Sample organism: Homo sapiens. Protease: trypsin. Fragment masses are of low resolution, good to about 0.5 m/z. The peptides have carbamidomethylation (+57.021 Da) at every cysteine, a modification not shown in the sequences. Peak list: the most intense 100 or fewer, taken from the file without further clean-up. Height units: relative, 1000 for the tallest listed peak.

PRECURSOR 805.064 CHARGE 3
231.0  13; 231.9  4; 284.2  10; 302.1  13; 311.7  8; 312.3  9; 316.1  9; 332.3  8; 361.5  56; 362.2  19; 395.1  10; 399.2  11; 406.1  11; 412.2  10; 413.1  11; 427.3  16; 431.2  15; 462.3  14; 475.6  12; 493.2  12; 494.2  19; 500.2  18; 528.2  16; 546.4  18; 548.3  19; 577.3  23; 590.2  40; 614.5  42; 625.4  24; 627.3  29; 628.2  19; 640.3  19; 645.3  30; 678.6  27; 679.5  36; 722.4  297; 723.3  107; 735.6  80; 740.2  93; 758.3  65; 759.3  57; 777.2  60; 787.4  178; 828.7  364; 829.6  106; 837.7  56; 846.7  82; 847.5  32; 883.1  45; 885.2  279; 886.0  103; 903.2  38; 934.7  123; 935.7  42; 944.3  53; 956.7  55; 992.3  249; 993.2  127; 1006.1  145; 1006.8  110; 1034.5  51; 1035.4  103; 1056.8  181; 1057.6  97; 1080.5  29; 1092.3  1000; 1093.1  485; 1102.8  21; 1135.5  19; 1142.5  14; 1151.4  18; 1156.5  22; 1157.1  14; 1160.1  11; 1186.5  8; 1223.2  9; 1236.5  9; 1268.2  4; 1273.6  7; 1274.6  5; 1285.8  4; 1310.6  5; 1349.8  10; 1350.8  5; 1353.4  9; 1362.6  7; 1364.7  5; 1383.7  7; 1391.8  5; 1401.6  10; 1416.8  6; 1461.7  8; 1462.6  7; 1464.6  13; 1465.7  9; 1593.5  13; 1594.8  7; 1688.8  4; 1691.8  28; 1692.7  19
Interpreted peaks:
m/z 614.5: y10++
m/z 625.4: y5
m/z 627.3: b6-H2O
m/z 645.3: b6
m/z 722.4: y6
m/z 723.3: y6 iso1
m/z 735.6: y12++
m/z 740.2: b7-H2O
m/z 758.3: b7
m/z 787.4: a8
m/z 828.7: y14++
m/z 837.7: b15-H2O++
m/z 846.7: b15++
m/z 885.2: y15++
m/z 934.7: y16++
m/z 944.3: b9
m/z 992.3: y17++
m/z 1056.8: y18++
m/z 1092.3: y19++
m/z 1156.5: y20++
m/z 1691.8: b15
m/z 1692.7: b15 iso1
Shortlist:
- TEAEDVLGELEYDKVPYSSLR	99%
Chemical formula: C106H165N25O39 | Theoretical neutral mass: 2412.1697 Da | Explained intensity: 58% | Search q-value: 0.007 | Taxon: Homo sapiens | Observed mass: 2412.170 Da | Peptide ends: one end was not made by the enzyme | Residues the ladder does not order: G8-E9, L10-E11, Y12-V15, Y17-R21